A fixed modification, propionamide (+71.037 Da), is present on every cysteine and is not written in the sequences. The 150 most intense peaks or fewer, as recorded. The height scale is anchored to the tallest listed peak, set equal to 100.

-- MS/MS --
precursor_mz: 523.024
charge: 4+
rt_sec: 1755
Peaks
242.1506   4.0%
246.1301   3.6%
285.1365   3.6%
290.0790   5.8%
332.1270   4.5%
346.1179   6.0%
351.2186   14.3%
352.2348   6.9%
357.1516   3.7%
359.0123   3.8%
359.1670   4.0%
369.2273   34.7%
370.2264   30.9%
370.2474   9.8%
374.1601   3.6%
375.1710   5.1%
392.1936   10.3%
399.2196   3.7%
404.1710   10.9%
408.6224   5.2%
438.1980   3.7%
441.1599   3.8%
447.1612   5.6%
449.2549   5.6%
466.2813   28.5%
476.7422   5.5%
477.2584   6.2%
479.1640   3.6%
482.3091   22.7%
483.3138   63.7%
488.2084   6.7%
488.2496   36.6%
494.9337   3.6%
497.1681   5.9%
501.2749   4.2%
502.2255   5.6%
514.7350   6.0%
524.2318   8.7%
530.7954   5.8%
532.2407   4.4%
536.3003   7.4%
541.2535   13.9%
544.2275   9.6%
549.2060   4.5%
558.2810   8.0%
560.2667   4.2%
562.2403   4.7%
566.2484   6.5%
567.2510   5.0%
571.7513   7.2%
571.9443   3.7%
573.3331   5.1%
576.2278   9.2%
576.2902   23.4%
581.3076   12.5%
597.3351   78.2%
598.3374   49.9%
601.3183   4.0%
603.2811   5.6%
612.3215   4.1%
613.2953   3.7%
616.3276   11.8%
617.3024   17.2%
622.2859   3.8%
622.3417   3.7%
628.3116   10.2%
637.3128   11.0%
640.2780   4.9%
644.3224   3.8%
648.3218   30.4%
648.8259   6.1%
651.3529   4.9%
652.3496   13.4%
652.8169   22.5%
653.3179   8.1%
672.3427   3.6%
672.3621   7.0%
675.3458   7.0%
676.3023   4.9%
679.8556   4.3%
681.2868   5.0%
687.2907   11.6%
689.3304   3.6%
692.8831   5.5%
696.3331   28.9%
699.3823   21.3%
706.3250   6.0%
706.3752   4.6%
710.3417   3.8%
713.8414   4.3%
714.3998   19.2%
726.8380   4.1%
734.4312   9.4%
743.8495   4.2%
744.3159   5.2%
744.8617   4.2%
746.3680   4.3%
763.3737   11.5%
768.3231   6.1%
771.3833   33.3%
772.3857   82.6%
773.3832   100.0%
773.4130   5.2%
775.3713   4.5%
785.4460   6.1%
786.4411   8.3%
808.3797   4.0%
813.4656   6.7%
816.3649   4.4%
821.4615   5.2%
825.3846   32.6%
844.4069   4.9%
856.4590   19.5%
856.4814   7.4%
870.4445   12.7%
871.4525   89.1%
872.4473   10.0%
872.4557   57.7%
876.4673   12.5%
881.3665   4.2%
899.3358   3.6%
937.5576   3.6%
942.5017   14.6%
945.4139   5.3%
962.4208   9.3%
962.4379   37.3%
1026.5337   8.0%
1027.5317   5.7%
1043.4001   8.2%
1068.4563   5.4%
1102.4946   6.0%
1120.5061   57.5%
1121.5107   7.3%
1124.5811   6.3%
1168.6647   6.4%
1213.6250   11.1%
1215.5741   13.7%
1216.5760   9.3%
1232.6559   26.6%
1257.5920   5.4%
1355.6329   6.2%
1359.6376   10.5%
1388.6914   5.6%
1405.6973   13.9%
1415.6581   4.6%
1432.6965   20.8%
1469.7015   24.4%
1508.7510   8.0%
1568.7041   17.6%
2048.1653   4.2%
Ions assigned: 242.1506 -> int. AIG; 352.2348 -> b3-18; 370.2474 -> b3; 449.2549 -> y3-17; 466.2813 -> y3; 497.1681 -> int. HEDD; 532.2407 -> y8(2+); 581.3076 -> y4; 617.3024 -> y10(2+); 652.8169 -> y11(2+); 653.3179 -> y11(2+)+i; 696.3331 -> y5; 714.3998 -> b6; 746.3680 -> b14-17(2+); 785.4460 -> b7; 825.3846 -> y6; 856.4814 -> b8; 945.4139 -> y7-17; 962.4379 -> y7; 1102.4946 -> y9-18; 1120.5061 -> y9; 1121.5107 -> y9+i; 1215.5741 -> y10-18; 1216.5760 -> y10-18+i; 1415.6581 -> y13-17; 1432.6965 -> y13; 1508.7510 -> b14
Sequences that fit:
- KQLLCGAAIGTHEDDKYR (99%)
Modified residues: only the fixed ones
Matched intensity: 21%
Backbone bonds with an ion: 12 of 17
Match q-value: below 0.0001
Taxon: Homo sapiens
Precursor neutral mass: 2088.067 Da

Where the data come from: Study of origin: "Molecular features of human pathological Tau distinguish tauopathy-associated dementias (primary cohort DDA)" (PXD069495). The sample was obtained from Homo sapiens. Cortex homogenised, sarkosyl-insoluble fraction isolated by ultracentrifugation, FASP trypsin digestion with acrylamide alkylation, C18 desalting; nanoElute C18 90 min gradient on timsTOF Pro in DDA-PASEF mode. Experimental condition: material: cerebral cortex; clinical group: chronic traumatic encephalopathy; extract: sarkosyl-insoluble fraction. The proteins underwent trypsin digestion. The measurements were made on timsTOF Pro.